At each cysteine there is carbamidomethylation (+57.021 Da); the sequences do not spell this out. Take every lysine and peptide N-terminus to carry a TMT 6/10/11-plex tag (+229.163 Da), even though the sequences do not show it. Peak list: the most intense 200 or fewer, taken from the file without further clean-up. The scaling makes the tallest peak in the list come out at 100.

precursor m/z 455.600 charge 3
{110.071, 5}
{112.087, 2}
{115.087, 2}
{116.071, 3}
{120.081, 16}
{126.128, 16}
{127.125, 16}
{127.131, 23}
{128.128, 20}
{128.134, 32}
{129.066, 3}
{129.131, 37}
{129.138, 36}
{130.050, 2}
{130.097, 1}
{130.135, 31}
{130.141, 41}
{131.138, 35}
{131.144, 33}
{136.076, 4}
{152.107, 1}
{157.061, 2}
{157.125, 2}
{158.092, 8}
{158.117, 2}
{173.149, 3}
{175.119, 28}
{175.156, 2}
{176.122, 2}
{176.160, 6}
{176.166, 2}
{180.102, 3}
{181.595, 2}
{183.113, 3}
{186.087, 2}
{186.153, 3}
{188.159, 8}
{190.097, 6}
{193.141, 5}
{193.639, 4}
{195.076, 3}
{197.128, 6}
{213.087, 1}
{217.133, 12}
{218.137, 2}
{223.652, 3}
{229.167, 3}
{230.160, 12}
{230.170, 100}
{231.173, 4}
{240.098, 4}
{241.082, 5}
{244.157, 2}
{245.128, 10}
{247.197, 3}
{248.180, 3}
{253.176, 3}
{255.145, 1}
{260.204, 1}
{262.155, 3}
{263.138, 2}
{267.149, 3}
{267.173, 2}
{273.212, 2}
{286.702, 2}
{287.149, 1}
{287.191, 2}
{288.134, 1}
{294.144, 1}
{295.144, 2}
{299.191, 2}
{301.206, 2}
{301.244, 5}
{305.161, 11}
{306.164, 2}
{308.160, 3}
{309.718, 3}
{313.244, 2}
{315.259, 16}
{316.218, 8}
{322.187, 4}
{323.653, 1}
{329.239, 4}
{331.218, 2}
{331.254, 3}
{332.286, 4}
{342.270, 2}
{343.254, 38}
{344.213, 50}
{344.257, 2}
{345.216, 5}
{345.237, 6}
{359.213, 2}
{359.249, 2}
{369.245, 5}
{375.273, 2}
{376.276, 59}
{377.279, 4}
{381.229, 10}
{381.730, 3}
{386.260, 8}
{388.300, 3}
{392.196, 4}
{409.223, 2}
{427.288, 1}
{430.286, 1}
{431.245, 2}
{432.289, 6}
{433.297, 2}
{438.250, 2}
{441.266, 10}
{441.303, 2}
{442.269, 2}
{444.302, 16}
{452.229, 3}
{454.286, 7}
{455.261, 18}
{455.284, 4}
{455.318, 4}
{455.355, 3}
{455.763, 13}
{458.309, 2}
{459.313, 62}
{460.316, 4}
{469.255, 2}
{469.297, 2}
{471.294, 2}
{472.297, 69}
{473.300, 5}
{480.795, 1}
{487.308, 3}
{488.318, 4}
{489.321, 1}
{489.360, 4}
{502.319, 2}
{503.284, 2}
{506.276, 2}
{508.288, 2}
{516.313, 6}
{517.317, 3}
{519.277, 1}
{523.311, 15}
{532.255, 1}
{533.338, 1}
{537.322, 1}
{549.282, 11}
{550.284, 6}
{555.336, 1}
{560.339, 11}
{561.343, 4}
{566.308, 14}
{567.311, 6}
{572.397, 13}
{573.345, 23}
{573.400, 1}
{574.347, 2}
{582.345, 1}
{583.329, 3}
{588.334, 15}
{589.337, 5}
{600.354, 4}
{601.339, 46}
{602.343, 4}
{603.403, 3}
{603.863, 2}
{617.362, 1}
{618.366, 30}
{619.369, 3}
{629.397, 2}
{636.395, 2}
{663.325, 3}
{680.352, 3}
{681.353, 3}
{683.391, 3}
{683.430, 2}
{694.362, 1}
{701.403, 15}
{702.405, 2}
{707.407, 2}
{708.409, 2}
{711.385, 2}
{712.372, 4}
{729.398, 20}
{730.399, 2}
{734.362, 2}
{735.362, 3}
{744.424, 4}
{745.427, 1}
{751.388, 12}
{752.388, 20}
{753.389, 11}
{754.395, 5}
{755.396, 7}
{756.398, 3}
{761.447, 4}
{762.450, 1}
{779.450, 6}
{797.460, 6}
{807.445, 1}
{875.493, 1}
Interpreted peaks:
376.276,y1+
523.311,y2+
636.395,y3+
343.254,b1+
472.297,b2+
601.339,b3+
729.398,b4+
359.249,y1-NH3+
459.313,y2-CH4SO+
572.397,y3-CH4SO+
875.493,y5-H2O+
438.250,y5-H2O++
583.329,b3-H2O+
711.385,b4-H2O+
712.372,b4-NH3+
315.259,a1+
444.302,a2+
573.345,a3+
701.403,a4+
230.170,tag ion
126.128,tag reporter
127.125,tag reporter
127.131,tag reporter
128.128,tag reporter
128.134,tag reporter
129.131,tag reporter
129.138,tag reporter
130.135,tag reporter
130.141,tag reporter
131.138,tag reporter
131.144,tag reporter
231.173,tag ion M+1
344.257,b1+ M+1
377.279,y1+ M+1
460.316,y2-CH4SO+ M+1
473.300,b2+ M+1
573.400,y3-CH4SO+ M+1
574.347,a3+ M+1
602.343,b3+ M+1
702.405,a4+ M+1
730.399,b4+ M+1
Candidates: {"LEEQLM[Oxidation]K": "98%"}
PTMs: oxidation on M6
Calculated mass: 1363.7787 Da
Share of listed intensity explained: 54%
Bonds covered: 6 of 6
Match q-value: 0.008
Protein match: DNA topoisomerase I (TOP1, A0A0B8RT23)
Organism: Sus scrofa
Neutral mass: 1363.778 Da
Stretches of unproven order: none

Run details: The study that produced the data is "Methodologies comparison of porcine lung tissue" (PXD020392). Source species: Sus scrofa domesticus. Sample conditions: material: lung tissue; tmt mix: control and hydrogen sulfide inhalation lung samples; fraction: fraction 4. enzyme=trypsin. Precursors were fragmented using HCD; instrument: Orbitrap Fusion Lumos.